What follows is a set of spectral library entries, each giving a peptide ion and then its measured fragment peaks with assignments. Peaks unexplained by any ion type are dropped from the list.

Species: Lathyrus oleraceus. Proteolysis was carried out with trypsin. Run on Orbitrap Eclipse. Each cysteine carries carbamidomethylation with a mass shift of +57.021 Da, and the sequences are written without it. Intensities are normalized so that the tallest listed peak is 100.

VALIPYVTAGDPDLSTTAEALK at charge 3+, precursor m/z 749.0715
129.1014[7.4] y1-H2O
130.0861[5.0] y1-NH3
136.0751[7.0] immonium Y
143.1176[19.9] a2
145.0968[8.1] TA-CO internal
147.1124[9.2] y1
171.1123[38.1] b2
173.0919[10.3] TA internal
173.1283[5.9] VT-CO internal
185.0914[9.4] DP-CO internal
201.1226[5.7] VT internal
213.0865[37.2] DP internal
233.1282[35.0] PY-CO internal
244.0927[5.5] AGD internal
260.1964[8.6] y2
261.1231[53.7] PY internal
272.1238[5.1] AEA internal
284.1967[100.0] b3
298.2118[4.1] ALI internal
326.1714[13.5] PDL internal
328.1149[4.4] DPD internal
331.2341[13.6] y3
345.1401[14.2] TAGD internal
360.1919[43.2] PYV internal
369.2860[28.6] a4
397.2811[20.6] b4
460.2747[12.7] y4
461.2404[16.8] PYVT internal
531.3122[18.0] y5
532.2795[12.7] PYVTA internal
564.3006[4.9] y11-H2O^2
573.3064[39.7] y11^2
632.3599[30.1] y6
657.3966[8.3] b6
733.4092[49.7] y7
756.4621[8.6] b7
802.4282[5.2] y8-H2O
820.4408[90.0] y8
857.5142[4.8] b8
924.9611[9.7] y18^2
925.4615[12.8] y18^2 iso1
933.5219[37.4] y9
1030.5265[5.7] y10-H2O
1048.5505[30.1] y10
1100.5929[4.9] b11
1127.5907[10.4] y11-H2O
1145.6027[99.9] y11
1260.6326[6.3] y12
1299.6371[5.7] y13-H2O
1317.6473[27.0] y13
1388.6848[12.5] y14
1489.7361[14.5] y15
1588.7998[5.7] y16
Confidence: 99%

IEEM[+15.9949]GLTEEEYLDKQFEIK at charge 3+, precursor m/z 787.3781
120.0809[18.1] immonium F
129.1021[39.4] y1-H2O
130.0860[17.1] y1-NH3
136.0757[65.6] immonium Y
147.1129[31.9] y1
215.1393[65.0] a2
243.1348[55.2] b2
260.1974[29.0] y2
372.1777[16.0] b3
536.3141[10.2] y4
721.3682[17.6] y11^2
792.4625[23.7] y6
827.4175[10.5] y13-H2O^2
836.4139[93.5] y13^2
892.9634[13.8] y14^2
907.4874[38.8] y7
921.4664[100.0] y15^2
962.9861[27.0] y16-CH4SO^2
994.9832[35.0] y16^2
1020.5660[28.8] y8
1050.4999[21.4] y17-H2O^2
1059.5067[64.7] y17^2
1092.0198[14.8] y18-CH4SO^2
1115.0317[11.5] y18-H2O^2
1124.0266[37.4] y18^2
1183.6326[33.3] y9
1312.6940[34.0] y10
1441.7197[17.8] y11
1570.7639[12.2] y12
1671.8062[15.2] y13
Confidence: 99%